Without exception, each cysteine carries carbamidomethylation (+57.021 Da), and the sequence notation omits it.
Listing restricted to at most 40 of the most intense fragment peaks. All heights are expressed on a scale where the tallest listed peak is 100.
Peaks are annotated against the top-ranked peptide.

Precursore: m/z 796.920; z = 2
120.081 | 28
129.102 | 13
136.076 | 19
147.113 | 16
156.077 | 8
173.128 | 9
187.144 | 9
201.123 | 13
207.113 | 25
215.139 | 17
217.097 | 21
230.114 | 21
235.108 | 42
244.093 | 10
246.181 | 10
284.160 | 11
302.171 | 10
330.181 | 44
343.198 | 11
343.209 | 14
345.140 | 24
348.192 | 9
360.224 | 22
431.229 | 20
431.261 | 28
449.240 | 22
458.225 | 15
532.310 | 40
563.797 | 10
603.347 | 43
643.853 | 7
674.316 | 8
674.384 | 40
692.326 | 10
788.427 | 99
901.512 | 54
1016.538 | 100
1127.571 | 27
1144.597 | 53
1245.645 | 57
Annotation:
| m/z | ion |
|---|---|
| 1016.538 | y10 |
| 788.427 | y8 |
| 1245.645 | y12 |
| 901.512 | y9 |
| 1144.597 | y11 |
| 330.181 | b3-H2O |
| 603.347 | y6 |
| 235.108 | b2 |
| 532.310 | y5 |
| 674.384 | y7 |
| 120.081 | Imm-F |
| 431.261 | y4 |
| 1127.571 | y11-NH3 |
| 207.113 | a2 |
| 345.140 | int(TQD) |
| 360.224 | y3 |
| 449.240 | b4 |
| 217.097 | b2-H2O |
| 230.114 | int(TQ) |
| 431.229 | b4-H2O |
| 215.139 | int(LT) |
| 147.113 | y1 |
| 458.225 | int(LTQD) |
| 129.102 | y1-H2O |
| 201.123 | int(SL) |
| 284.160 | int(SLT-H2O) |
| 343.198 | y3-NH3 |
| 244.093 | int(QD) |
| 692.326 | b6 |
| 563.797 | y11-H2O^2 |
| 246.181 | y2 |
| 302.171 | int(SLT) |
| 187.144 | int(LT-CO) |
| 348.192 | b3 |
| 173.128 | int(SL-CO) |
| 674.316 | b6-H2O |
Peptide candidates:
1) FSLTQDINAATANVK [99%]
PTMs: none | Calculated mass: 1591.8206 Da | Matched intensity: 95% | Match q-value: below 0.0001 | Protein match: Protein TolB (SMUL_0692, A0AA86AJS5) | Measured neutral mass: 1591.825 Da | Stretches of unproven order: F1-S2

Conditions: Species listed for the study: Sulfurospirillum multivorans and Sulfurospirillum cavolei NBRC 109482. Conditions of this sample: material: cells; extract: crude extract, short SDS gel cleanup. The peptides come from proteins digested with trypsin. Acquisition details: instrument Orbitrap Fusion, fragmentation HCD.